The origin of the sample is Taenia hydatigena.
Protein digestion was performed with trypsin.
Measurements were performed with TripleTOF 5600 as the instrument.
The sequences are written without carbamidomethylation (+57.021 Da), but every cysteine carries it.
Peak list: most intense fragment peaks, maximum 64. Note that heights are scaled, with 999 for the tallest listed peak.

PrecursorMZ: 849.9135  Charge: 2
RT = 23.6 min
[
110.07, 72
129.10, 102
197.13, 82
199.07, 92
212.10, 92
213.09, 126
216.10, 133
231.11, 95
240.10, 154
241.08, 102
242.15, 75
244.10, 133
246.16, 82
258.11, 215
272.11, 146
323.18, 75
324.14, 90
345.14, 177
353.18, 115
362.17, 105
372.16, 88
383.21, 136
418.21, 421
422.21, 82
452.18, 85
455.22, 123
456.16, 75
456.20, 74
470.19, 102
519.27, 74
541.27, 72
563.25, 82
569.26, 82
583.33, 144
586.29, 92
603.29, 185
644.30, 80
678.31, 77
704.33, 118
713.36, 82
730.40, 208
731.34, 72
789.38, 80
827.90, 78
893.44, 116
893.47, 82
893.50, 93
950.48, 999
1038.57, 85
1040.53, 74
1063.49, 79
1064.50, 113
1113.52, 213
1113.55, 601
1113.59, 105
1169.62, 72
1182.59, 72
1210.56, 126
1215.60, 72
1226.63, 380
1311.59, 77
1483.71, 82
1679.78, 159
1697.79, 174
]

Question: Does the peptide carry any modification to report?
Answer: Nope.

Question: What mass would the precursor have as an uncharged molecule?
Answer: Using (m/z − 1.00728) × 2, the mass is 1697.812 Da.

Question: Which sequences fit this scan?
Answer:
1. TNEQLYGYFTVHAR (99%)

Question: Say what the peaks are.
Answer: 246.16 [y2]; 383.21 [y3]; 583.33 [y5]; 730.40 [y6]; 893.47 [y7]; 950.48 [y8]; 1113.55 [y9]; 1226.63 [y10]; 1483.71 [y12]; 216.10 [b2]; 345.14 [b3]; 586.29 [b5]; 713.36 [y6-NH3]; 199.07 [b2-NH3]; 569.26 [b5-NH3]; 731.34 [b6-H2O]

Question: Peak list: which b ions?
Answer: b2, b3 and b5.

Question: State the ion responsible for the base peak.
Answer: The ion at m/z 950.48 is y8, corresponding to the last 8 residues (GYFTVHAR), charge 1+.